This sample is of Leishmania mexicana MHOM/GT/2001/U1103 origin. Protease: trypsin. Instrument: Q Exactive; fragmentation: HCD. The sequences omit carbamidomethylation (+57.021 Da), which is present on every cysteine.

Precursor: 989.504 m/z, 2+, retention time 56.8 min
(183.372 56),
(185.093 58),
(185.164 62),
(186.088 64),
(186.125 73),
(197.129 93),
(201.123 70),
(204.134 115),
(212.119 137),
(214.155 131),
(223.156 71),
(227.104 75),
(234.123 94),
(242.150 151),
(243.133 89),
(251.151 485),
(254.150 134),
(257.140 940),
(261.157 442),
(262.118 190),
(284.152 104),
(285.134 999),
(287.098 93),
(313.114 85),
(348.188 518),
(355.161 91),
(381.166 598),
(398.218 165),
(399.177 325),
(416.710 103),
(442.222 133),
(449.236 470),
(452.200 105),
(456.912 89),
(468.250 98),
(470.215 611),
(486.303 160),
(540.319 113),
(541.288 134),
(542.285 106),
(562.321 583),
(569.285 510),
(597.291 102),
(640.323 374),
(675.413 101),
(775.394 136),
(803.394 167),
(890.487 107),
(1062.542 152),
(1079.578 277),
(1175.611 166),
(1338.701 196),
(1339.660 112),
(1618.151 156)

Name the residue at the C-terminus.
Residue: lysine (K).

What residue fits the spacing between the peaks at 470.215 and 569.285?
Gap 99.070: valine (V), residue mass 99.068.

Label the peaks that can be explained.
204.134 → y2
261.157 → y3
348.188 → y4
449.236 → y5
562.321 → y6
675.413 → y7
890.487 → y9
1062.542 → y11
1175.611 → y12
1338.701 → y13
285.134 → b2
399.177 → b3
470.215 → b4
569.285 → b5
640.323 → b6
803.394 → b7
186.125 → y2-H2O
381.166 → b3-H2O
452.200 → b4-H2O
257.140 → a2
442.222 → a4
541.288 → a5
775.394 → a7
186.088 → NA internal
234.123 → FN-CO internal
242.150 → AVA internal
262.118 → FN internal
287.098 → GDN internal

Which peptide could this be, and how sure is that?
HFNAVAYLGDNTLLTSGGK
Match confidence: 0.99
Other candidates: none in contention

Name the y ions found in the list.
y2, y3, y4, y5, y6, y7, y9, y11, y12 and y13.

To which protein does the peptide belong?
Uncharacterized protein (LMXM_14_1430, E9APZ1), residues 39 to 57.

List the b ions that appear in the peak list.
b2, b3, b4, b5, b6 and b7.

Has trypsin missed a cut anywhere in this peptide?
Missed sites: 0.